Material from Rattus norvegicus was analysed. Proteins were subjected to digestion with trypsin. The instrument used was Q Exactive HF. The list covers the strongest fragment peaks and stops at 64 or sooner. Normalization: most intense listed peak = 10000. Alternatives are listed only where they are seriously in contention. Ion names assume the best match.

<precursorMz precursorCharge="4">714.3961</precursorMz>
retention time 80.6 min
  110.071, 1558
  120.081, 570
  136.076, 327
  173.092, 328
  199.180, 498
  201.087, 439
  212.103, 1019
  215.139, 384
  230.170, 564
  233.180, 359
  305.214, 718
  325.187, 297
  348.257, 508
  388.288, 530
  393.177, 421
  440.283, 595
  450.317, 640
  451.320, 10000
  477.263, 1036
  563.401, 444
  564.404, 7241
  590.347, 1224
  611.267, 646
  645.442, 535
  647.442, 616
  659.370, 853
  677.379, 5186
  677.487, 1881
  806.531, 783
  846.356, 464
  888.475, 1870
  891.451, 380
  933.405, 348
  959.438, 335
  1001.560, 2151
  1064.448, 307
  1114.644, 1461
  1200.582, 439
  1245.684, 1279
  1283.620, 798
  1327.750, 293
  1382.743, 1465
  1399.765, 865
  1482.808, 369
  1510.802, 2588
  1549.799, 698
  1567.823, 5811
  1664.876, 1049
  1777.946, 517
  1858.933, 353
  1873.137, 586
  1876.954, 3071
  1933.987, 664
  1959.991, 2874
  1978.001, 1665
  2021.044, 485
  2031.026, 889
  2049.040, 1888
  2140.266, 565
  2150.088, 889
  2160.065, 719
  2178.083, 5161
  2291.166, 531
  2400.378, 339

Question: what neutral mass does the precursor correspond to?
With 1.00728 as the proton mass, (m/z − 1.00728) × 4 = 2853.555 Da.

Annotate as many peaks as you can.
H immonium = 110.071, internal TA = 173.092, internal AE = 201.087, internal PN = 212.103, cleaved tag = 305.214, internal PNL = 325.187, y1 = 451.320, b2 = 477.263, y2 = 564.404, b3 = 590.347, internal PPDTAE = 611.267, b4-H2O = 659.370, b4 = 677.379, y3 = 677.487, y4 = 806.531, b6 = 888.475, b7 = 1001.560, b8 = 1114.644, b9 = 1245.684, y10-NH3 = 1327.750, b10 = 1382.743, a11 = 1482.808, b11 = 1510.802, b12-H2O = 1549.799, b12 = 1567.823, b13 = 1664.876, b15-H2O = 1858.933, b15 = 1876.954, b16-H2O = 1959.991, b16 = 1978.001, a17 = 2021.044, b17-H2O = 2031.026, b17 = 2049.040, a18 = 2150.088, b18-H2O = 2160.065, b18 = 2178.083, b19 = 2291.166

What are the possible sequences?
1. (+304.21)-GN(+0.98)LSPNLLMHQGPPDTAELIK(+304.21) (0.98)

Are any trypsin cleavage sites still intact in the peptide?
It has none.

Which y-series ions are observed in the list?
y1, y2, y3 and y4.

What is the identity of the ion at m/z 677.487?
The m/z 677.487 peak is y3, meaning the last 3 residues (LIK), charge 1+.